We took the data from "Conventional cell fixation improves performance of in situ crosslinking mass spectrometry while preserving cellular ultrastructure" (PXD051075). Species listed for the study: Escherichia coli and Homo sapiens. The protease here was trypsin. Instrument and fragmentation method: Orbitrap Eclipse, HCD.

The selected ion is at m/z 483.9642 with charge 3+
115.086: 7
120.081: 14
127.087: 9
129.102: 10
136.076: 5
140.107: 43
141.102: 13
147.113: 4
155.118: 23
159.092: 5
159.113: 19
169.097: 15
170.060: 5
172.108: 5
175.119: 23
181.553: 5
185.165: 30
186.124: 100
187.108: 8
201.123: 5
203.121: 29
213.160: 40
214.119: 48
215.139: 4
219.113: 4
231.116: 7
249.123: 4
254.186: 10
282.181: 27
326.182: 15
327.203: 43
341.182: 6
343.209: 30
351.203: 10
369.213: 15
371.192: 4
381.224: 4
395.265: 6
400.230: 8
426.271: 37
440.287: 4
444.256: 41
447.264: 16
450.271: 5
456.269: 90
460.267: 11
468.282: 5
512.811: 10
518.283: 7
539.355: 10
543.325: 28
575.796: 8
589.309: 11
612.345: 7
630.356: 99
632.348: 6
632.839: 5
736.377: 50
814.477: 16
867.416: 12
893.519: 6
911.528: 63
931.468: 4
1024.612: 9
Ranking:
1) NVIVIPK(+56.03)SVTPAR | 0.90
PTMs: propionylation on K7; Intensity explained: 74%; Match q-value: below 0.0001; Protein: Aldo-keto reductase family 1 member B10 (AKR1B10, O60218); Neutral mass: 1448.871 Da
Peak assignments: 141.102 internal PA-CO, 159.113 internal SV-CO, 169.097 internal PA, 172.108 y3++, 175.119 y1, 185.165 internal VI-CO, 186.124 a2, 187.108 internal SV, 201.123 internal VT, 213.160 internal VI, 214.119 b2, 254.186 internal PK(+56.03)-CO, 282.181 internal PK(+56.03), 326.182 y3-NH3, 327.203 b3, 343.209 y3, 351.203 internal PK(+56.03)S-H2O, 369.213 internal PK(+56.03)S, 395.265 internal IPK(+56.03), 426.271 b4, 444.256 y4, 447.264 y8-H2O++, 456.269 y8++, 468.282 internal PK(+56.03)SV, 512.811 y9++, 539.355 b5, 543.325 y5, 612.345 y6-H2O, 630.356 y6, 814.477 y7, 893.519 y8-H2O, 911.528 y8, 1024.612 y9